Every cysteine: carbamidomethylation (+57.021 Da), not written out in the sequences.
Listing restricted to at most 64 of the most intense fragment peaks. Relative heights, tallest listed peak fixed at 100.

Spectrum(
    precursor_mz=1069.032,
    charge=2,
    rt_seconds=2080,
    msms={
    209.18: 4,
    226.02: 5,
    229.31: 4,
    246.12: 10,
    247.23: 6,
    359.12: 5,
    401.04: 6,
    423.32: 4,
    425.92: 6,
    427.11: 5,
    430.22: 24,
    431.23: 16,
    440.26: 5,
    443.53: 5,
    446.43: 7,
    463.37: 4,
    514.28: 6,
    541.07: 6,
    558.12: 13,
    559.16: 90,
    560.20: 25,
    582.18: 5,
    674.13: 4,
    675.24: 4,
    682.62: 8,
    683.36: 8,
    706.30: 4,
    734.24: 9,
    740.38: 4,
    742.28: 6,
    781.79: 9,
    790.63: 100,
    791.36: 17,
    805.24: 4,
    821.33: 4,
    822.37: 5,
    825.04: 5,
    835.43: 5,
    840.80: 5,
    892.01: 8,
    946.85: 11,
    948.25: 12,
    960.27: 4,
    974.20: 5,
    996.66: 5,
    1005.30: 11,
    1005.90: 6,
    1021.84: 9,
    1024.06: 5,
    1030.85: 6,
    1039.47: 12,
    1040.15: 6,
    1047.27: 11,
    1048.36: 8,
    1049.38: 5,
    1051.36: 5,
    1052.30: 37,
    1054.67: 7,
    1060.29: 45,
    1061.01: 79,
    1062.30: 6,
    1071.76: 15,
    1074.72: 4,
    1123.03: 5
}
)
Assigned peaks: 246.12 is y2, 359.12 is y3, 430.22 is y4, 559.16 is y5, 674.13 is y6, 821.33 is y7, 582.18 is y10(2+), 682.62 is y12(2+), 790.63 is y14(2+), 948.25 is y17(2+), 1005.30 is y18(2+), 558.12 is b5, 226.02 is b2-NH3, 1060.29 is precursor-H2O(2+), 1061.01 is precursor-NH3(2+), 560.20 is y5 13C
Sequence: KNISDSEAEVSRFDEAIAR
Estimated confidence: 99%
Not ruled out: n/a
Modifications: none; Formula: C89H145N27O34; Matched intensity: 56%; Organism: Bacillus subtilis

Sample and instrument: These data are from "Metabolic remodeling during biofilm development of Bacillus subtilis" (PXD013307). This one is from Bacillus subtilis subsp. subtilis NCIB 3610 = ATCC 6051 = DSM 10. Sample conditions: strain: NCIB 3610; material: pellicle biofilm cells; time: 28 h. Protease: trypsin. Fragmented using HCD. The fragment scans are low resolution (about ±0.5 m/z).